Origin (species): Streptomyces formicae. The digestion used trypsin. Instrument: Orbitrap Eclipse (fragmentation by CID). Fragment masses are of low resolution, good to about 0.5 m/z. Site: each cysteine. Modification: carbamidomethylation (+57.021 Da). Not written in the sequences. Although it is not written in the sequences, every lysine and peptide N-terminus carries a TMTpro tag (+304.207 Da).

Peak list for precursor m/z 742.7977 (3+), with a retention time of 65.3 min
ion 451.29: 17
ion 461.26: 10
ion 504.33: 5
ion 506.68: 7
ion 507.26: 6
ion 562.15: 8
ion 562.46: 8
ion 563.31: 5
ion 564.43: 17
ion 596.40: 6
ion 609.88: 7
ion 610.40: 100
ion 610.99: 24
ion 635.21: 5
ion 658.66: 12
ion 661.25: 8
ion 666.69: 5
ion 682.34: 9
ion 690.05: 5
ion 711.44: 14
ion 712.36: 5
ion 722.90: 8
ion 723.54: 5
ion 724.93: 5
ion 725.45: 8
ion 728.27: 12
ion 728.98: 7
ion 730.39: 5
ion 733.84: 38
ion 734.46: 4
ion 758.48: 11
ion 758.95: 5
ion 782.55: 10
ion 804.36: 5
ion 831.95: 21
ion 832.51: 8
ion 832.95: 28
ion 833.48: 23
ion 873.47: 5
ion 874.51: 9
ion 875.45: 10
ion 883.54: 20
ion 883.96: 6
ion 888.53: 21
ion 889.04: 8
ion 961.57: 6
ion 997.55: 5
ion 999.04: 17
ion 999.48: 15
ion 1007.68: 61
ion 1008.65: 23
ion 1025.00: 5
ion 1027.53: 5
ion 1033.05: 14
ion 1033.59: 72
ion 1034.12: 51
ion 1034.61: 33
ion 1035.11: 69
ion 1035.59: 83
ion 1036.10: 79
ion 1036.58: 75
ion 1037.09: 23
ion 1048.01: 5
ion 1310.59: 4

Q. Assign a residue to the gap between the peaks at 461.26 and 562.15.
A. Between the peaks lies a gap of 100.89, matching threonine (T), for which the residue mass is 101.05.

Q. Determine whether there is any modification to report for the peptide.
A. No, none to report.

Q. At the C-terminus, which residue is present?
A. That is lysine (K).

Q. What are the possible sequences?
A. GVTPAGKPQAFLK
Assignment confidence: very high, 99%

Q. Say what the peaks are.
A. y1 = 451.29; b2 = 461.26; y6++ = 504.33; b3 = 562.15; y2 = 564.43; b7++ = 610.40; y3 = 711.44; b9++ = 722.90; b5 = 730.39; b10++ = 758.48; y4 = 782.55; b11++ = 831.95; y10++ = 832.95; y11-H2O++ = 874.51; y11++ = 883.54; b12++ = 888.53; y6 = 1007.68; y6 13C = 1008.65

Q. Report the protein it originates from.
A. Glucose/Sorbosone dehydrogenase domain-containing protein (KY5_5667c, A0A291QGX3), residues 323 to 335.

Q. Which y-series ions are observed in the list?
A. y1, y2, y3, y4, y6, y10 and y11.

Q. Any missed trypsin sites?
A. No.